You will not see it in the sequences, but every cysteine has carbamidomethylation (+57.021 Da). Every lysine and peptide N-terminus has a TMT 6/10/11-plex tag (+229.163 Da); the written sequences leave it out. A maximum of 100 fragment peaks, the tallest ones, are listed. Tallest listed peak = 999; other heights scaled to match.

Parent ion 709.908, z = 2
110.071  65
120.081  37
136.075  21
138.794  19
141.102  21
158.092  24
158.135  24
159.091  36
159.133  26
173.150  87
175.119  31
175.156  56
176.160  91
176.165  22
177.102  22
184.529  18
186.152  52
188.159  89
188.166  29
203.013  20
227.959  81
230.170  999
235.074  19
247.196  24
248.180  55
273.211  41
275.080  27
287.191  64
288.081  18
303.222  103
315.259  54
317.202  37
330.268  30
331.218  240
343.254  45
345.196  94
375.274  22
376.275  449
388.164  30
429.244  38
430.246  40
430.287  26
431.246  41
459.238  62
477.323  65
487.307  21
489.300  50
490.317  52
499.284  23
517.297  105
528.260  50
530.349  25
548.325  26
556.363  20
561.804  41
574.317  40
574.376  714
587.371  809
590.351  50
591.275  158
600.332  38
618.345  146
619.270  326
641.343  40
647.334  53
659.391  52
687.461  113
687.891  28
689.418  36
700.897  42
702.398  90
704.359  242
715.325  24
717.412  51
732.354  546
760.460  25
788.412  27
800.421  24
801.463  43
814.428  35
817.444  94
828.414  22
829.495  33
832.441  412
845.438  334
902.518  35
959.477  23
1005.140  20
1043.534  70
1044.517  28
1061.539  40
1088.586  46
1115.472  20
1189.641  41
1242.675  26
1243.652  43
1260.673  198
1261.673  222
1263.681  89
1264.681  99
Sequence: TWTVDPNK [99%]
Mods: only the fixed ones; Theoretical neutral mass: 1417.7971 Da; Share of listed intensity explained: 41%; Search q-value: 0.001; Source protein: Autophagy protein 12-like (Atg12, Q9VTU1)
Peaks accounted for: 159.09 immonium W, 230.17 intact tag, 303.22 a1, 331.22 b1, 376.28 y1, 489.30 a2, 490.32 y2, 499.28 b2-H2O, 517.30 b2, 587.37 y3, 590.35 a3, 600.33 b3-H2O, 618.35 b3, 689.42 a4, 700.90 precursor-H2O++, 702.40 y4, 717.41 b4, 801.46 y5, 814.43 b5-H2O, 832.44 b5, 902.52 y6, 1043.53 b7, 1088.59 y7

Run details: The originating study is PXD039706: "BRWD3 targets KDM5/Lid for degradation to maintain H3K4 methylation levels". The sample was taken from Drosophila melanogaster. Conditions of this sample: material: embryos; time: 18-24 h after egg laying; extract: anti-HA immunoprecipitation; mixed conditions: BRWD3-HA IP and Oregon-R control IP, 3 replicates each. Enzyme used for proteolysis: trypsin. MS2 spectra: HCD, acquired on Orbitrap Fusion.